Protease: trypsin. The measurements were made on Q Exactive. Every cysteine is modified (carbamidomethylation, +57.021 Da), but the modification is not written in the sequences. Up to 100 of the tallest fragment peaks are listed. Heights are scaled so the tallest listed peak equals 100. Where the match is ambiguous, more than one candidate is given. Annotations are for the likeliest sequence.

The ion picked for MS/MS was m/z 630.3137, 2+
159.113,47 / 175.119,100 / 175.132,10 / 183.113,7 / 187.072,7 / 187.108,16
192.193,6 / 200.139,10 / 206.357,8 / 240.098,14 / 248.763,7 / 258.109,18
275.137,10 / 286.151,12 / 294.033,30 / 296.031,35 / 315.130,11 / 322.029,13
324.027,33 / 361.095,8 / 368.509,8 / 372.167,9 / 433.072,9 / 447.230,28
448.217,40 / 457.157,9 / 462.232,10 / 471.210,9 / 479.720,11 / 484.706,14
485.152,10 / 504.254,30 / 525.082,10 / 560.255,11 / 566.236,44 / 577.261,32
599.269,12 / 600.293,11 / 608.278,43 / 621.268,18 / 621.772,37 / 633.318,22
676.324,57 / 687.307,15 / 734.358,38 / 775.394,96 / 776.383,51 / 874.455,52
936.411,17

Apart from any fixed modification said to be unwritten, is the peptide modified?
The answer is no.

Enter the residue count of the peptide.
Number of residues: 12.

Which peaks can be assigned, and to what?
y1 175.119; y4 448.217; y5 577.261; y6 676.324; y7 775.394; y8 874.455; b3 258.109; b3-H2O 240.098; internal GEQ 315.130

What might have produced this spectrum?
AGEQVVVEGTDR 99%

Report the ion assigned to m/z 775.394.
Ion: y7. m/z: 775.394. Corresponds to the last 7 residues (VVEGTDR), charge 1+.

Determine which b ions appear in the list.
b3.

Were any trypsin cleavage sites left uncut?
It has none.

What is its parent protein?
Probable Resistance-Nodulation-Cell Division (RND) efflux membrane fusion protein (PA2528, Q9I0V5), residues 372 to 383.